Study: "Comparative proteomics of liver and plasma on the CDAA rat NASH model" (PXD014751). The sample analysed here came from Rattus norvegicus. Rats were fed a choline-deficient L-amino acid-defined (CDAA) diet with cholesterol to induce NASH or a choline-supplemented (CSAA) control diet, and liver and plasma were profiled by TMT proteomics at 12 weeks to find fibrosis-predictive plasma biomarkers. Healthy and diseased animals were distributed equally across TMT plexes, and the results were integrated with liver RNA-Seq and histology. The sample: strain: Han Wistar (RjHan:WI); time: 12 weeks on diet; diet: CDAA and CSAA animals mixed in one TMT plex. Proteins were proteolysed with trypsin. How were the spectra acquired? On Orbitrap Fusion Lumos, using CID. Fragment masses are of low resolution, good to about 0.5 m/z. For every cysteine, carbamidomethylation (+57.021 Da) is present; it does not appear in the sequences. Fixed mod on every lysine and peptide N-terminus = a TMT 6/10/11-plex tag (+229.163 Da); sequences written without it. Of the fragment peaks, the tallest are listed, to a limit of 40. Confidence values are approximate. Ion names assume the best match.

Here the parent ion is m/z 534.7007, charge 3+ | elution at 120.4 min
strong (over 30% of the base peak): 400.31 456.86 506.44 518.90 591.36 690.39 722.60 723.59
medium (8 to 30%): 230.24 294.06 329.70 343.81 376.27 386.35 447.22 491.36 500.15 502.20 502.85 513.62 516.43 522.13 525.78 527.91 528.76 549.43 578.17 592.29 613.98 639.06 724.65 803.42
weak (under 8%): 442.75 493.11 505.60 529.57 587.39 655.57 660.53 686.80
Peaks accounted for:
b4++	456.86
b5++	506.44
y4	591.36
b3++	400.31
y5	690.39
p-H2O+++	528.76
y1	376.27
y6	803.42
b2++	343.81
b8++	613.98
y2	447.22
y4 isotope	592.29
b1	587.39
First choice: KVLLVGSAK - 99%
Modifications: only the fixed ones | Error: -2.9 ppm | Bonds covered: 7 of 8 | Source protein: tryptophan--tRNA ligase (Wars2, F1M8H2) | Taxon: Rattus norvegicus | Precursor neutral mass: 1601.080 Da | Residues the ladder does not order: G6-S7